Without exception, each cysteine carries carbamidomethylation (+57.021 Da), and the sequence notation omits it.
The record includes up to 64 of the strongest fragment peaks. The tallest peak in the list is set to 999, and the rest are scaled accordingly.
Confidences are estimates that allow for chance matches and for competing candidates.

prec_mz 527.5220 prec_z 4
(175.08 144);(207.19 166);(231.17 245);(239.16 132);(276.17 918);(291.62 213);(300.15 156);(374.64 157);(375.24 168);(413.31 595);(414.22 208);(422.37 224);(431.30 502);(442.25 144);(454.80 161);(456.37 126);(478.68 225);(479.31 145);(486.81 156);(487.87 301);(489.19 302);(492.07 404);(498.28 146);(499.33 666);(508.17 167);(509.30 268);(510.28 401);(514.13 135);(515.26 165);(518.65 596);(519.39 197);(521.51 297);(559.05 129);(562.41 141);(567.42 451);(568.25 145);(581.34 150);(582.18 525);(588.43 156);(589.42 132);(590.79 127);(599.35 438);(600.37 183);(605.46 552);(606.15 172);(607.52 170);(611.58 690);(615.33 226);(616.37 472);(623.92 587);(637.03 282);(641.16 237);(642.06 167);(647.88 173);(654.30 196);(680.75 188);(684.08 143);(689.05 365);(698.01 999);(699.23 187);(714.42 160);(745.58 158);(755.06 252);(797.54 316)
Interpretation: FKHTPHLLGEAYNWHTR
Estimated probability: 0.99
Modifications: none; Elemental formula: C98H139N29O24; Monoisotopic mass: 2106.0548 Da; Explained intensity: 36%; Bond coverage: 8 of 16; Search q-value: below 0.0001; Order not shown by the fragments: F1-T4, P5-L7, G9-A11, W14-H15
Ion assignments:
(175.08 144) y1;(207.19 166) b3++ or y3++;(231.17 245) n/a;(239.16 132) n/a;(276.17 918) y2;(291.62 213) n/a;(300.15 156) n/a;(374.64 157) n/a;(375.24 168) n/a;(413.31 595) y3 or b3;(414.22 208) n/a;(422.37 224) n/a;(431.30 502) b7++;(442.25 144) n/a;(454.80 161) n/a;(456.37 126) n/a;(478.68 225) n/a;(479.31 145) n/a;(486.81 156) n/a;(487.87 301) b8++;(489.19 302) n/a;(492.07 404) n/a;(498.28 146) n/a;(499.33 666) n/a;(508.17 167) n/a;(509.30 268) n/a;(510.28 401) n/a;(514.13 135) n/a;(515.26 165) n/a;(518.65 596) n/a;(519.39 197) n/a;(521.51 297) n/a;(559.05 129) n/a;(562.41 141) n/a;(567.42 451) y9++;(568.25 145) n/a;(581.34 150) n/a;(582.18 525) n/a;(588.43 156) n/a;(589.42 132) n/a;(590.79 127) n/a;(599.35 438) y4;(600.37 183) y4 iso1;(605.46 552) n/a;(606.15 172) n/a;(607.52 170) b11-H2O++;(611.58 690) n/a;(615.33 226) n/a;(616.37 472) b11++;(623.92 587) y10++;(637.03 282) n/a;(641.16 237) n/a;(642.06 167) n/a;(647.88 173) n/a;(654.30 196) n/a;(680.75 188) n/a;(684.08 143) n/a;(689.05 365) n/a;(698.01 999) b12++;(699.23 187) n/a;(714.42 160) n/a;(745.58 158) n/a;(755.06 252) b13++;(797.54 316) y13++

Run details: The sample originates from Cutibacterium granulosum DSM 20700. Peptides were generated by digestion with trypsin. Data were collected with CID fragmentation on Orbitrap Fusion Lumos. The fragment scans are low resolution (about ±0.5 m/z).